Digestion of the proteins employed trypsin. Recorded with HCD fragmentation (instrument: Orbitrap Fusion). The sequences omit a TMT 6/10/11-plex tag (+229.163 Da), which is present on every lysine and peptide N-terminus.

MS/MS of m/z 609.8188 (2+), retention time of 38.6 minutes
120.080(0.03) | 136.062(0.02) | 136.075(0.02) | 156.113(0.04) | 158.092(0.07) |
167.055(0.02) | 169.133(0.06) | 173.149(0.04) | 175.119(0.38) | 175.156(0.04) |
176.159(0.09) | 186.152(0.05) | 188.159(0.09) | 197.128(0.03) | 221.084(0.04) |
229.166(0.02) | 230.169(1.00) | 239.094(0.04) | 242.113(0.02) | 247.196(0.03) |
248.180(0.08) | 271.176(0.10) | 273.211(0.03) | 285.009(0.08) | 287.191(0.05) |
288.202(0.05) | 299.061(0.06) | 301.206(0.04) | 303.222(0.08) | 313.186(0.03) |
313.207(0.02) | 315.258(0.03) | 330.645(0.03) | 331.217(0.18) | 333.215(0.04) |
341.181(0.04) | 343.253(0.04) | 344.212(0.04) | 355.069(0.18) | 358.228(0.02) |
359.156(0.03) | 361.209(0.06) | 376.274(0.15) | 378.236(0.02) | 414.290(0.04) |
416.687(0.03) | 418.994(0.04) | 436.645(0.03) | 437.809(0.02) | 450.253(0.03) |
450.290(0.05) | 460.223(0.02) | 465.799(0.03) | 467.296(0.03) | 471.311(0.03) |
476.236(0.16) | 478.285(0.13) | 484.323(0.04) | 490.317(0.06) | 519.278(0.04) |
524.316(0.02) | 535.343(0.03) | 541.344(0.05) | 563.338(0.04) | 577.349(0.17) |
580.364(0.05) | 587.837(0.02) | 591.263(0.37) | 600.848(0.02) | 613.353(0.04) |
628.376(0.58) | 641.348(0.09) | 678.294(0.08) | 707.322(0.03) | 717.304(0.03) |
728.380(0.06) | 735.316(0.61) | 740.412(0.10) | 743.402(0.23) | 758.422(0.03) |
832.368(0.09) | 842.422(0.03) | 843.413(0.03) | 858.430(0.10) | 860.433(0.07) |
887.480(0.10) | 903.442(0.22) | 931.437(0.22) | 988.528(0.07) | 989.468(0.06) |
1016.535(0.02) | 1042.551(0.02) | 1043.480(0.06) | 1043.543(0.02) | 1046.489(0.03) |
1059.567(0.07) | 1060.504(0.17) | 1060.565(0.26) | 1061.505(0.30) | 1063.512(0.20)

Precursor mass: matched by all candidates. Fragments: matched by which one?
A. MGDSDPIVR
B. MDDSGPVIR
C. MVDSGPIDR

Option B: MDDSGPVIR.

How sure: almost certain
Fragment assignments:
230.17 → tag ion
735.32 → b5
628.38 → y6
175.12 → y1
591.26 → b3
743.40 → y7
931.44 → b7
903.44 → a7
476.24 → b2
271.18 → y5 2+
858.43 → y8
832.37 → b6
678.29 → b4
158.09 → y1-NH3
361.21 → b1
541.34 → y5
288.20 → y2
333.22 → a1
484.32 → y4
341.18 → SGPV internal
717.30 → b5-H2O
467.30 → y4-NH3
707.32 → a5
242.11 → SGP internal
524.32 → y5-NH3